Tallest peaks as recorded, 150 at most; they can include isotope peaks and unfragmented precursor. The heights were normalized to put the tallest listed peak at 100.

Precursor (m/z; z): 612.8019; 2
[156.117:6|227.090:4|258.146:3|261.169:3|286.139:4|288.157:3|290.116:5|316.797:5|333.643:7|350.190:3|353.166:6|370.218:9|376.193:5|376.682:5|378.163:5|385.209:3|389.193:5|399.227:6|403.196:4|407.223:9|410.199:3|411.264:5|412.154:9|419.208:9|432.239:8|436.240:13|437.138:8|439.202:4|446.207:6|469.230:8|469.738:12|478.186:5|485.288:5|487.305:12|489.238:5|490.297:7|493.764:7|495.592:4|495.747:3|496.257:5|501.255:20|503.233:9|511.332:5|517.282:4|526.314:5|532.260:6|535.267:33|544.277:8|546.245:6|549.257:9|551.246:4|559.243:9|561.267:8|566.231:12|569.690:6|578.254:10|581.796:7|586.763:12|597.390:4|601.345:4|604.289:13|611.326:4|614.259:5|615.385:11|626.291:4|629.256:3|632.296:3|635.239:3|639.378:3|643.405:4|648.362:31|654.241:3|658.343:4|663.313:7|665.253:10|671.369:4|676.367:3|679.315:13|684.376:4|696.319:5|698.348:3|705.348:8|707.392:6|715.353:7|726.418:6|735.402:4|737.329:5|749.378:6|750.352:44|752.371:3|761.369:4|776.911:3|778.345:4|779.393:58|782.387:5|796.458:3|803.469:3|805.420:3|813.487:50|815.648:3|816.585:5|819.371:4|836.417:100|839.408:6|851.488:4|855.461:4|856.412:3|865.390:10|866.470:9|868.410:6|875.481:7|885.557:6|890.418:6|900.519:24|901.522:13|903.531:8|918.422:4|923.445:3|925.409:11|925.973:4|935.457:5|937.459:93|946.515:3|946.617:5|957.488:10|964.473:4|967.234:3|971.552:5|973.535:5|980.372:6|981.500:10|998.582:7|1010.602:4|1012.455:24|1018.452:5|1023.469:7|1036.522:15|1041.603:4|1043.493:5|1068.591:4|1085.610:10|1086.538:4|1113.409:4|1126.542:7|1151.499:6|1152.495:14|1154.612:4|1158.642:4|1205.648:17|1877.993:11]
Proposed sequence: GMVTGMIVTC(cam)R
Confidence in the match: 99%
Modified residues: carbamidomethylation on C10
Formula: C49H89N15O15S3
Calculated monoisotopic mass: 1223.5825 Da
Precursor mass error: +5.5 ppm
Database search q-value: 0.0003
Precursor neutral mass: 1223.589 Da
Assigned peaks: 836.417 = y7; 937.459 = y8; 779.393 = y6; 535.267 = y4; 648.362 = y5; 1036.522 = y9; 604.289 = p-NH3(2+); 559.243 = b6-H2O; 469.230 = y8(2+); 446.207 = b5; 290.116 = int TGM; 389.193 = b4; 761.369 = y6-H2O; 819.371 = y7-NH3; 258.146 = int VTG; 410.199 = y7-NH3(2+)
Further peaks fit a co-eluting peptide: HQADNIANASPTLVLDR/3 at m/z 612.32, with 566.231 = b5; 615.385 = y5; 679.315 = b6; 750.352 = b7; 813.487 = y7; 900.519 = y8; 971.552 = y9

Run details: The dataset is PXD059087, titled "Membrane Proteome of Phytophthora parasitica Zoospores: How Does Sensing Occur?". The origin of the sample is Phytophthora nicotianae. The sample: material: zoospore flagella membrane fraction; time: zoospore stage; medium: V8 liquid medium, then 2% water agar for 7 days, zoospores released in water; extract: membrane-enriched (Mem-PER), SDS-PAGE gel band in-gel tryptic digest. The digestion used trypsin. Instrument | timsTOF Pro.